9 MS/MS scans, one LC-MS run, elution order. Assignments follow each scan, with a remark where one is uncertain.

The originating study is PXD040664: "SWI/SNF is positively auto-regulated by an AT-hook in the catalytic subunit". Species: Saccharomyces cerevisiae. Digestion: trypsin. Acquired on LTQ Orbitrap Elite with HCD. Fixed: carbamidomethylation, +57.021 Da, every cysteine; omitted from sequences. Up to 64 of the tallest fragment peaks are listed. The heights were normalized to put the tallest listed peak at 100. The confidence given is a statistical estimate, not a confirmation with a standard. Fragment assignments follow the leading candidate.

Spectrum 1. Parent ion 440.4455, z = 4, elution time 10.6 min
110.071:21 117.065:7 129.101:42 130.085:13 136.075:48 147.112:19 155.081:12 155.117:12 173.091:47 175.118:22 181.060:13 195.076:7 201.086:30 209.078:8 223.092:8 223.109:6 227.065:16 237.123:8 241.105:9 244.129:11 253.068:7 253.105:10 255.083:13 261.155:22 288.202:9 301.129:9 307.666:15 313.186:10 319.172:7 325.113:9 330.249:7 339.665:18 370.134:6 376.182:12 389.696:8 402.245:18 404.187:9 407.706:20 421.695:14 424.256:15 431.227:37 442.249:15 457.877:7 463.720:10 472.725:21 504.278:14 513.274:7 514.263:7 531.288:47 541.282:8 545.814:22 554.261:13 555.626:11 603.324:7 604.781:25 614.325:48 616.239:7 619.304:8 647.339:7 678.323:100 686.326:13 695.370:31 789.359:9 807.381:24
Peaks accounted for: immonium H (110.071), y1-H2O (129.101), y1-NH3 (130.085), immonium Y (136.075), y1 (147.112), b2-NH3 (227.065), y2-NH3 (244.129), y2 (261.155), b4-H2O (370.134), y3 (376.182), y11+++ (457.877), y8-H2O++ (463.720), y8++ (472.725), y4 (504.278), y9++ (554.261), y10++ (604.781), y5 (619.304), y7 (807.381)
Ranking:
  QDGSYTYHSTN(+0.98)KDNK | 99%

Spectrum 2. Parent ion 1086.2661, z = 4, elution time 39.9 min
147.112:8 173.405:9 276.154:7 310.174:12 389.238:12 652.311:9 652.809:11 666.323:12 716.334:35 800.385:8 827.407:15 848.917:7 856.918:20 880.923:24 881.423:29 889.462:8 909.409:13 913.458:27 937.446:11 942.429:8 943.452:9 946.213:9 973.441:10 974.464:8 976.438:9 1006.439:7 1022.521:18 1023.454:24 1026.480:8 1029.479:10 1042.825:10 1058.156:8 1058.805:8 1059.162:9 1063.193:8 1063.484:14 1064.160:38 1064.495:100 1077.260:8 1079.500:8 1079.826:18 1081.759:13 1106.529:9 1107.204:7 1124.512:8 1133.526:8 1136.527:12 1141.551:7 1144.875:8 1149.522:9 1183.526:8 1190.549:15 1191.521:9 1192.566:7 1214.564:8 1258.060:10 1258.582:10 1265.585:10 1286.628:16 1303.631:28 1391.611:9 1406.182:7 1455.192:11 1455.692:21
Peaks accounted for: b11++ (652.311), b11++ isotope (652.809), y5 (666.323), b12++ (716.334), b14++ (800.385), b15++ (856.918), y7 (909.409), b16++ (913.458), y8-NH3 (1006.439), y8 (1023.454), b29+++ (1106.529), y9 (1136.527), y21++ (1258.060), y10 (1265.585), y25++ (1455.192), y25++ isotope (1455.692)
Ranking:
  KLHQESEHANEQPAIIPQKDSSEETFTELNNESEFQR via the M+2 peak | 90%

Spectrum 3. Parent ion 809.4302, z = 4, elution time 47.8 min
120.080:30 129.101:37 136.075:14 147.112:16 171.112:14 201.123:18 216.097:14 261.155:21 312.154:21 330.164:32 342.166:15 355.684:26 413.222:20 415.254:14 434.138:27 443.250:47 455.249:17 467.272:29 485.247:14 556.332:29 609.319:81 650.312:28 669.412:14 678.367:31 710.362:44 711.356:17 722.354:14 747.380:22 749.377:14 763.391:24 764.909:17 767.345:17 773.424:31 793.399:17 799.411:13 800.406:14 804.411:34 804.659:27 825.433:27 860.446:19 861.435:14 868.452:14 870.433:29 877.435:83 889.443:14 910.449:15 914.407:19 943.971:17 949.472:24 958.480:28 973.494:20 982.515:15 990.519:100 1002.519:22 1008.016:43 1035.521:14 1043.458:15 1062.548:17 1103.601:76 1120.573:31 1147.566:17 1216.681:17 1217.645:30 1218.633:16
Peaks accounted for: b2-NH3++ (120.080), y1-H2O (129.101), immonium Y (136.075), y1 (147.112), y2 (261.155), b7++ (413.222), b4 (467.272), y10++ (609.319), b6 (678.367), y6 (747.380), y13++ (804.411), b7 (825.433), y7 (860.446), b15-H2O++ (861.435), y14++ (868.452), b15++ (870.433), b16++ (943.971), y16-NH3++ (973.494), b17++ (1008.016), y9 (1120.573), y19++ (1147.566), y10 (1217.645)
Ranking:
  RVPNPNFLGNCNIKDFKPPYIYSHVNK via the M+3 peak | 90%

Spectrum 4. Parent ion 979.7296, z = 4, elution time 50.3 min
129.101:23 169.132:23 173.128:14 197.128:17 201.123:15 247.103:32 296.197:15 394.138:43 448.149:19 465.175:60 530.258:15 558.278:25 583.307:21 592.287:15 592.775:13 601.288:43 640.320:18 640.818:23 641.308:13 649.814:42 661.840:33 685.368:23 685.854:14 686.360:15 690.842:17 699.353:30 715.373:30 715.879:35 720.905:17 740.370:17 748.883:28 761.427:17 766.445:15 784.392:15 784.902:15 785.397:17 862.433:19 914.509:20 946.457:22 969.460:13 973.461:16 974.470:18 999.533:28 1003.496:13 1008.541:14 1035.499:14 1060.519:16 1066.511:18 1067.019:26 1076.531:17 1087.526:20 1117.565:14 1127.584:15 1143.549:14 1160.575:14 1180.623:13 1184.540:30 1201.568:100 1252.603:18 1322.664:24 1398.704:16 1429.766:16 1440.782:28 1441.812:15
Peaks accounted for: int(PV-CO) (169.132), int(PV) (197.128), a2 (201.123), y2 (247.103), int(PVV) (296.197), y3 (394.138), y4-NH3 (448.149), y4 (465.175), b5 (558.278), int(PVVATD) (583.307), b11-H2O++ (592.287), b11-NH3++ (592.775), b11++ (601.288), b12-NH3++ (641.308), b12++ (649.814), b13-NH3++ (690.842), b13++ (699.353), b14-NH3++ (740.370), b14++ (748.883), y20++ (1066.511), y20++ isotope (1067.019), b10 (1087.526), b11-NH3 (1184.540), b11 (1201.568)
Ranking:
  LDTEVKNTN(+0.98)ANPVVATDPVAAKPDNLANFSNEVAM(+15.99)NN via the M+1 peak | 75%

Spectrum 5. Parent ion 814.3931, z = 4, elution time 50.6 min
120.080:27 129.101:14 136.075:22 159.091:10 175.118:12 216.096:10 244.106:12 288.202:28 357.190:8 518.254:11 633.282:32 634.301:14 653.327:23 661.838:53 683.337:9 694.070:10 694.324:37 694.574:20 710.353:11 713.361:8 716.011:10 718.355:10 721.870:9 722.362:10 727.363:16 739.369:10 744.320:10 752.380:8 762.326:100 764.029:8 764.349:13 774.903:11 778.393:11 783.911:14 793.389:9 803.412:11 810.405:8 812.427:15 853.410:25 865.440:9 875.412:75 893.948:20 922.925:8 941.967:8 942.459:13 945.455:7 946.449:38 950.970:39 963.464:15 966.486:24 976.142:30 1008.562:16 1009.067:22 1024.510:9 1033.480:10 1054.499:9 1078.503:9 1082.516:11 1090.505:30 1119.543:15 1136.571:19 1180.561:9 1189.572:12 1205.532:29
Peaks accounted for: immonium F (120.080), immonium Y (136.075), y1 (175.118), int(GSA) (216.096), y2 (288.202), y4 (518.254), y5 (633.282), b17+++ (683.337), b12-H2O++ (718.355), b12++ (727.363), y6-H2O (744.320), y6 (762.326), b13-H2O++ (774.903), b13++ (783.911), b21+++ (793.389), b14-H2O++ (803.412), b14++ (812.427), y7 (875.412), b15++ (893.948), b16-H2O++ (941.967), b16-NH3++ (942.459), y8 (946.449), b16++ (950.970), b17++ (1024.510), y9 (1033.480), y10 (1090.505), b21-H2O++ (1180.561), b21++ (1189.572), y11 (1205.532)
Ranking:
  EQVHM(+15.99)YHKSLALLGYNFDGSAIEDDDIR via the M+2 peak | 98%

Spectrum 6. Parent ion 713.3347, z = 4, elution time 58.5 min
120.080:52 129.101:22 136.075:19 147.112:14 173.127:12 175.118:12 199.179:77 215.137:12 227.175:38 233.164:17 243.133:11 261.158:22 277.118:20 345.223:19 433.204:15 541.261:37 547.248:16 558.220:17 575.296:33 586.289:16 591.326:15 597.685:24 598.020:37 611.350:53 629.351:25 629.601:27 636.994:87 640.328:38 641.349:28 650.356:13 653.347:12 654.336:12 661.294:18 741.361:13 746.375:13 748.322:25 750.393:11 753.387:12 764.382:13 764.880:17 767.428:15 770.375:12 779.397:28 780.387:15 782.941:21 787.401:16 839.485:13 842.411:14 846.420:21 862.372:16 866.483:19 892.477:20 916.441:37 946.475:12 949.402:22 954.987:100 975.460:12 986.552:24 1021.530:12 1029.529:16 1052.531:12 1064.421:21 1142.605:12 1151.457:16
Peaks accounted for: immonium F (120.080), y1-H2O (129.101), y1 (147.112), a2 (199.179), b2 (227.175), y2 (261.158), y4 (433.204), int(PLSNE) (541.261), y5 (547.248), int(PLSNEV) (640.328), y6 (661.294), y7 (748.322), b7-NH3 (750.393), b7 (767.428), y8 (862.372), b8 (866.483), y9 (949.402), y10 (1064.421), b10 (1142.605), y11 (1151.457)
Ranking:
  ILPLSNEVFEISENNSDSNSNNN(+0.98)GNK | 80%
  ILPLSNEVFEISENNSDSNSNNNGN(+0.98)K | 15%

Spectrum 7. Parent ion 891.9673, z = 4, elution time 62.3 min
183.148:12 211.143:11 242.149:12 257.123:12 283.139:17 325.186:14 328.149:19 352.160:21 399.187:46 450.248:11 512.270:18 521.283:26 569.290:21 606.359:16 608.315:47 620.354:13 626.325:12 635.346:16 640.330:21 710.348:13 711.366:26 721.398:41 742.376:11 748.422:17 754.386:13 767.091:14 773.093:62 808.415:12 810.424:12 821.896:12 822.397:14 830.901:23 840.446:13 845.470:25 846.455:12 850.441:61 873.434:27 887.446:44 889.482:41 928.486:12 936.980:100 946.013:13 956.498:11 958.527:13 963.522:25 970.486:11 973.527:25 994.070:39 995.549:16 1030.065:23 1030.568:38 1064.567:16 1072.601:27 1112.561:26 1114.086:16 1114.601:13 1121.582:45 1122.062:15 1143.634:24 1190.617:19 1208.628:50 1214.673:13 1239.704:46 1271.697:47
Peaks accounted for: int(PGQ) (283.139), y3 (450.248), y4 (521.283), y5 (608.315), y6 (721.398), b15-H2O++ (821.896), b15-NH3++ (822.397), b15++ (830.901), y7 (850.441), b16++ (887.446), b17++ (936.980), y8 (963.522), y9 (1064.567), b21-H2O++ (1112.561), y10 (1121.582), y11-H2O (1190.617), y11 (1208.628)
Ranking:
  EAYIENFAKGEHISAIVPGQSISGTLELSAQFR via the M+2 peak | 85%

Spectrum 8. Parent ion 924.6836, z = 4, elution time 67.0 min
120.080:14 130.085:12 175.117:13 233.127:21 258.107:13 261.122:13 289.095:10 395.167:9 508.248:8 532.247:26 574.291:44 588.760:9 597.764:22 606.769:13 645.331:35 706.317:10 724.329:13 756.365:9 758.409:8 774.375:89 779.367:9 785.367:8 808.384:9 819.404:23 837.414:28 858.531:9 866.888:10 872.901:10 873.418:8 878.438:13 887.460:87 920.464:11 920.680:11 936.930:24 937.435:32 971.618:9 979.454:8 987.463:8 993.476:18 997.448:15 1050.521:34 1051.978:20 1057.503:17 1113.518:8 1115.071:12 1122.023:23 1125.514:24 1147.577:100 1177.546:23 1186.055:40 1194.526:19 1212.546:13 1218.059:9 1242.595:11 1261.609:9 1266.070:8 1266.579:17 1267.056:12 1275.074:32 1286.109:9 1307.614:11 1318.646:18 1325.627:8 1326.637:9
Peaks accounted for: immonium F (120.080), y1 (175.117), int(PY-CO) (233.127), b2 (258.107), int(PY) (261.122), int(CQ) (289.095), b3 (395.167), b4 (508.248), y4 (532.247), y9++ (574.291), b10-H2O++ (597.764), b10++ (606.769), y5 (645.331), b6-H2O (706.317), b6 (724.329), y6-H2O (756.365), y6 (774.375), b7-H2O (819.404), b7 (837.414), y14++ (872.901), y7 (887.460), y15++ (936.930), y15++ isotope (937.435), y16++ (993.476), b8 (997.448), y8 (1050.521), b17++ (1051.978), y17++ (1057.503), y18-NH3++ (1113.518), y18++ (1122.023), b9 (1125.514), y9 (1147.577), y19-NH3++ (1177.546), y19++ (1186.055), b10-H2O (1194.526), b10 (1212.546), b20++ (1218.059), y20++ (1242.595), y10 (1261.609), b21-H2O++ (1266.070), b21-NH3++ (1266.579), b21++ (1275.074), y21++ (1286.109), b11-H2O (1307.614), y11 (1318.646), b11 (1325.627), b11 isotope (1326.637)
Ranking:
  EQHIDTICQSIQEQIQEFQGNPYIELNQDR and a sodium ion in place of a proton (+21.982 Da), position not fixed by the fragments | 90%

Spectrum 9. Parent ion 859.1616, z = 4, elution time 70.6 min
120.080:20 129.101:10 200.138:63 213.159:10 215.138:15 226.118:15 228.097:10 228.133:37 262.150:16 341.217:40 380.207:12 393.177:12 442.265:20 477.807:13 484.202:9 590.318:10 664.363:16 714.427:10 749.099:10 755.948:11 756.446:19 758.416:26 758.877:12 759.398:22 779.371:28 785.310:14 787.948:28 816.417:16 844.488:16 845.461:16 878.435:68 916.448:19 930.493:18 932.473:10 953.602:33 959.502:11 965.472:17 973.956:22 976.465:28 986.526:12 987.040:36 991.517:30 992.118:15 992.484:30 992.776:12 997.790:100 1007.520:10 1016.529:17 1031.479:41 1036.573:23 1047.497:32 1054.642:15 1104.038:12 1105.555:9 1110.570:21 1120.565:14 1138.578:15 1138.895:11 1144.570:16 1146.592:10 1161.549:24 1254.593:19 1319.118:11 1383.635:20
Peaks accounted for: immonium F (120.080), y1-H2O (129.101), a2 (200.138), b2 (228.133), b3 (341.217), b4 (442.265), int(PQEE) (484.202), y5 (664.363), y12++ (758.877), int(PQEEWD) (785.310), y15++ (916.448), y8 (965.472), y16++ (973.956), y24+++ (997.790), y25+++ (1031.479), y17++ (1047.497), y18++ (1104.038), y19++ (1161.549), y20++ (1254.593), y21++ (1319.118), y22++ (1383.635)
Ranking:
  NLLTPQEEWDLFDSLDFKEFGEDKEIM(+15.99)K via the M+1 peak | 95%